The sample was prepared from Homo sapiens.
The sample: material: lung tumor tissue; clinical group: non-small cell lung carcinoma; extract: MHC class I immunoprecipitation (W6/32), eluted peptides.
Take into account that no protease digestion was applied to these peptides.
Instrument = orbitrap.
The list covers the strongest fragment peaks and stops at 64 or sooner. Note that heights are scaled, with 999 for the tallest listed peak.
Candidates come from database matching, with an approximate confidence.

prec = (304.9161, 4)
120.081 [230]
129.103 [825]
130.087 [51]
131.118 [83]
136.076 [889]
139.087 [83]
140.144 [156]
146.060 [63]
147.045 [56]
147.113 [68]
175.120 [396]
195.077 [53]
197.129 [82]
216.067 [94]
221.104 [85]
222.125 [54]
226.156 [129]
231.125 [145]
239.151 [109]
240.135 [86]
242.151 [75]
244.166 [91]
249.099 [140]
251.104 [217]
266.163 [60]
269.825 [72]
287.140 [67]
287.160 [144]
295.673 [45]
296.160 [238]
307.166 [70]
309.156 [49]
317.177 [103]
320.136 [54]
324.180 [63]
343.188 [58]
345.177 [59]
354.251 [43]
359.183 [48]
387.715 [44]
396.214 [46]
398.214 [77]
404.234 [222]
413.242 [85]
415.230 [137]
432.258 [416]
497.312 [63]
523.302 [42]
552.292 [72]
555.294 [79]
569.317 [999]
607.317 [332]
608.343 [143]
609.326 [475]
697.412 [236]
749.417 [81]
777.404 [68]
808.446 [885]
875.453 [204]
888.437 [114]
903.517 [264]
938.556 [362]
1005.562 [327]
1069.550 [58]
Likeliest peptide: DYLQKHKER
Confidence: 99%
PTMs: none
Chemical formula: C53H85N17O16
Theoretical neutral mass: 1215.6360 Da
Explained intensity: 46%
Backbone bonds with an ion: 6 of 8
Protein match: Tyrosine-protein kinase JAK2 (JAK2, O60674)
Position in protein: 939-947
Protein's organism: Homo sapiens
Neutral mass: 1215.635 Da
Residues whose order the peaks leave open: D1-Y2, K7-E8
Fragment ions: 136.08 imm Y; 175.12 y1; 242.15 int(LQ); 251.10 a2; 266.16 int(KH); 287.14 y2-NH3; 404.23 y6-H2O(2+); 413.24 y6(2+); 415.23 y3-NH3; 432.26 y3; 523.30 int(KHKE); 552.29 y4-NH3; 569.32 y4; 697.41 y5; 808.45 y6-NH3; 938.56 y7